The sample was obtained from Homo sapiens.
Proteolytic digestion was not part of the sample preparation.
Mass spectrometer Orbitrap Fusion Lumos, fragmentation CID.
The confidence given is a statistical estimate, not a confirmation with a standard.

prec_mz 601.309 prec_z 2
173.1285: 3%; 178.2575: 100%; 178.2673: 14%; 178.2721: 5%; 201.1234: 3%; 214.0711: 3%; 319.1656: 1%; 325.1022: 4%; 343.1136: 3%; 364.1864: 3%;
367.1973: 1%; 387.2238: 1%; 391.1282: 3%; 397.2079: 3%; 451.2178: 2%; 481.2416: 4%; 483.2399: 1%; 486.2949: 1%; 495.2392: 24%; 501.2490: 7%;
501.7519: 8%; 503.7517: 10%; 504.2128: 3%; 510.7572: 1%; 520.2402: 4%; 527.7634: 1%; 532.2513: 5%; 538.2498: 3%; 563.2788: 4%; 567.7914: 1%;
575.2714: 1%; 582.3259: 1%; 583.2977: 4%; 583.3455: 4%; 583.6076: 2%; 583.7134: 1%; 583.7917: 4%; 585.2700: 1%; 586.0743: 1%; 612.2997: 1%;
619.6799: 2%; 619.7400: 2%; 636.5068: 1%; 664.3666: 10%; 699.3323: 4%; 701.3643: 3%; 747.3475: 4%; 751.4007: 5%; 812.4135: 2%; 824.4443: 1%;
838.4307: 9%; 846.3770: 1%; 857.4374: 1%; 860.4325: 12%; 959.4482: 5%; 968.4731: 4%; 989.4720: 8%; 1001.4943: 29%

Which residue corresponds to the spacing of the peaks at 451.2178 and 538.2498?
The two peaks differ by 87.0320; this matches serine (S), residue mass 87.0320.

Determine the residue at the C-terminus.
Lysine (K)

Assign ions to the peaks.
397.21 (y3), 664.37 (y6), 751.40 (y7), 838.43 (y8), 1001.49 (y9), 501.25 (y9 2+), 201.12 (b2), 364.19 (b3), 451.22 (b4), 538.25 (b5), 968.47 (b9), 367.20 (y7-H2O 2+), 520.24 (b5-H2O), 173.13 (a2), 501.75 (y9 2+ 13C)

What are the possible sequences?
SIYSSPGLYSK [99%]

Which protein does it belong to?
Fermitin family homolog 2 (FERMT2, Q96AC1), residues 177 to 187.